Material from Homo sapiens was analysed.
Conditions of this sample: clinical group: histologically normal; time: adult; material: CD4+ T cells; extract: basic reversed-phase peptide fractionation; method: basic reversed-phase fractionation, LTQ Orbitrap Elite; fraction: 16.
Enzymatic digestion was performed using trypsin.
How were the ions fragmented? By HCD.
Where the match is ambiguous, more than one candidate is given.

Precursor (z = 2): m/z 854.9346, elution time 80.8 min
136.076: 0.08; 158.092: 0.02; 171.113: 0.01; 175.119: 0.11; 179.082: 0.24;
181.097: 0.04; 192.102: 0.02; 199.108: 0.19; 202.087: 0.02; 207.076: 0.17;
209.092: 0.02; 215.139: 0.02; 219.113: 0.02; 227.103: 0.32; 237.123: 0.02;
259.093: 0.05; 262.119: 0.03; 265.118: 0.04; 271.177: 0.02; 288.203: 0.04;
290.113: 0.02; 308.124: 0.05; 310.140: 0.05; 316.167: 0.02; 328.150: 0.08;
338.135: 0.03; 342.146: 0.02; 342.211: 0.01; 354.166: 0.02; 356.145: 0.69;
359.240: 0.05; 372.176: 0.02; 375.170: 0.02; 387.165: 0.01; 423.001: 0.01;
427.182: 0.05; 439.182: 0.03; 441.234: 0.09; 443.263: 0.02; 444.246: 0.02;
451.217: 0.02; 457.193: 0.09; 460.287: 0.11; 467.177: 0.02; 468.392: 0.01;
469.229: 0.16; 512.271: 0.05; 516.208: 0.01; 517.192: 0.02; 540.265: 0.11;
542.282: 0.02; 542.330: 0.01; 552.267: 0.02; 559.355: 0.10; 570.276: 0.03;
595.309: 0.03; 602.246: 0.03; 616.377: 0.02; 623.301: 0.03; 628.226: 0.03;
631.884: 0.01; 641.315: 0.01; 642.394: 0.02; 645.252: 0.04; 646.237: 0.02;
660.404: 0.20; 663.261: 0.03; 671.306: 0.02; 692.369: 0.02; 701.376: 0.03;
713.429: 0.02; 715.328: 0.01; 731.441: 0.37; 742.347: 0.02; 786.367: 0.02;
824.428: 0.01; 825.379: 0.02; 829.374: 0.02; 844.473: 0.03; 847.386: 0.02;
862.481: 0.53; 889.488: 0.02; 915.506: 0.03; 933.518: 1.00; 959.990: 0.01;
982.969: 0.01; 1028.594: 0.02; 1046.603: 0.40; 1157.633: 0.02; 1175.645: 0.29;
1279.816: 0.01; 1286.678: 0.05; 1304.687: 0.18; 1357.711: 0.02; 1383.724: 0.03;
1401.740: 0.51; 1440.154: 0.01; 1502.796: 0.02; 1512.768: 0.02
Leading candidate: [Carbamyl]-YTPEEIAMATVTALR (99%)
Mods: carbamylation on the N-terminus
Formula: C74H121N19O25S
Backbone bonds with an ion: 14 of 14
Species: Homo sapiens
Neutral mass: 1707.855 Da
Order taken from the database: none
Labelled peaks: 136.076 imm Y, 158.092 y1-NH3, 171.113 int. TP-CO, 175.119 y1, 179.082 a1, 181.097 int. TP-H2O, 199.108 int. TP, 207.076 b1, 209.092 int. PE-H2O, 227.103 int. PE, 259.093 int. EE, 271.177 y2-NH3, 288.203 y2, 290.113 b2-H2O, 308.124 b2, 310.140 int. TPE-H2O, 316.167 int. IAM, 328.150 int. TPE, 338.135 int. PEE-H2O, 342.211 y3-NH3, 354.166 int. EEI-H2O, 356.145 int. PEE, 359.240 y3, 372.176 int. EEI, 375.170 int. AMAT, 387.165 b3-H2O, 443.263 y4-NH3, 457.193 int. TPEE, 460.287 y4, 469.229 int. PEEI, 516.208 b4-H2O, 540.265 int. PEEIA, 542.330 y5-NH3, 559.355 y5, 642.394 y6-H2O, 645.252 b5-H2O, 660.404 y6, 663.261 b5, 671.306 int. PEEIAM, 692.369 y13-H2O^2, 701.376 y13^2, 713.429 y7-H2O, 731.441 y7, 829.374 b7-H2O, 844.473 y8-H2O, 847.386 b7, 862.481 y8, 915.506 y9-H2O, 933.518 y9, 1028.594 y10-H2O, 1046.603 y10, 1157.633 y11-H2O, 1175.645 y11, 1286.678 y12-H2O, 1304.687 y12, 1383.724 y13-H2O, 1401.740 y13, 1502.796 y14